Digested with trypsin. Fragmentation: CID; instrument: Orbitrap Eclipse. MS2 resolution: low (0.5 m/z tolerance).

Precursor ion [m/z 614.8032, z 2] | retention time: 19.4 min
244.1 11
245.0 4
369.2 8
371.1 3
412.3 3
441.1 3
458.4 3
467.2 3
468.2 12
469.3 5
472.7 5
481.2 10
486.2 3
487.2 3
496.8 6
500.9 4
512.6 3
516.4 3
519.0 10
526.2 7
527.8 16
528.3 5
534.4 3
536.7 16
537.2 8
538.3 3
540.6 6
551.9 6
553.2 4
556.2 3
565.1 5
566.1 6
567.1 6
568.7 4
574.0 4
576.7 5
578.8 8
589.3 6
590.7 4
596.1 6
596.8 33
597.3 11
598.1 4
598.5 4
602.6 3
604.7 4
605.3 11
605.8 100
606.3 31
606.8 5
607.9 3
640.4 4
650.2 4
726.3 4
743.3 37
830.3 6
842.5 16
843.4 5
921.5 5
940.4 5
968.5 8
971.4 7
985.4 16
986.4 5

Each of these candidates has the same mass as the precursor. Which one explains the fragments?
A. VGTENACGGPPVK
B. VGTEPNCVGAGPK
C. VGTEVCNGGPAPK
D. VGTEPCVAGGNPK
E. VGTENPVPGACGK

C - VGTEVCNGGPAPK.

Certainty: almost certain, 99%
Fragment assignments:
244.1,y2
369.2,b4-H2O
412.3,y4
468.2,b5-H2O
486.2,b5
526.2,y6
527.8,y11-H2O^2
536.7,y11^2
589.3,b6
605.8,parent-H2O^2
640.4,y7
726.3,y8-NH3
743.3,y8
842.5,y9
843.4,y9 isotope
968.5,b11-NH3
971.4,y10
985.4,b11
986.4,b11 isotope